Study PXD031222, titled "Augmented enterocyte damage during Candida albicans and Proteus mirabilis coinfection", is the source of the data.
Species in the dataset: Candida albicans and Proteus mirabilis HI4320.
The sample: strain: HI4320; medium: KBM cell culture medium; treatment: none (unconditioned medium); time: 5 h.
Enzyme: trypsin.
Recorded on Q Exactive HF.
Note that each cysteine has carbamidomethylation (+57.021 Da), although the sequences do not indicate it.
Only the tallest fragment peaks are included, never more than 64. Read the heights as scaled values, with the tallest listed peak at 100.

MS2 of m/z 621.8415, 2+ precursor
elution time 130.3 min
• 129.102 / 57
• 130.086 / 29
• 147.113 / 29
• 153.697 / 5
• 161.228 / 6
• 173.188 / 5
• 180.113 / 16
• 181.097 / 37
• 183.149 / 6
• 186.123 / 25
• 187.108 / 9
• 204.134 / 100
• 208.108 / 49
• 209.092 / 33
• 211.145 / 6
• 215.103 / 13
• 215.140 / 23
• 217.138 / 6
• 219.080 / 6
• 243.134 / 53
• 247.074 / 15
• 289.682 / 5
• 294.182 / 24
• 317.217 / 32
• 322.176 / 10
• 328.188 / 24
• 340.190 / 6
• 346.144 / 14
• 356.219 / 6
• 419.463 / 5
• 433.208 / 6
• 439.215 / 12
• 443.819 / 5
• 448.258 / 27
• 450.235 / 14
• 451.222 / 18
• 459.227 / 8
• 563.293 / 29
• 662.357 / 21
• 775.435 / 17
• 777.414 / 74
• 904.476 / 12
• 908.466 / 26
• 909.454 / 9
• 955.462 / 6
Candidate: QPLELVDMLGK
Assignment confidence: confident, 99%
Mods: none | Calculated mass: 1241.6690 Da | Precursor mass error: -0.4 ppm | Backbone bonds with an ion: 7 of 10 | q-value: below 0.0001 | Protein: Small ribosomal subunit protein uS9 (rpsI, B4EXM0) | Protein's organism: Proteus mirabilis | Measured neutral mass: 1241.668 Da | Residues whose order the peaks leave open: Q1-L3, V6-D7
Peak labels: 129.102 (y_1-H2O); 130.086 (y_1-NH3); 147.113 (y_1); 183.149 (internal PL-CO); 186.123 (y_2-H2O); 187.108 (y_2-NH3); 204.134 (y_2); 208.108 (b_2-H2O); 209.092 (b_2-NH3); 211.145 (internal PL); 215.103 (internal VD); 215.140 (internal LE-CO); 219.080 (internal DM-CO); 243.134 (internal LE); 247.074 (internal DM); 317.217 (y_3); 322.176 (b_3-NH3); 328.188 (internal LVD); 346.144 (internal VDM); 356.219 (internal LEL); 448.258 (y_4); 450.235 (b_4-H2O); 451.222 (b_4-NH3); 459.227 (internal LVDM); 662.357 (y_6); 775.435 (y_7); 777.414 (b_7-H2O); 904.476 (y_8)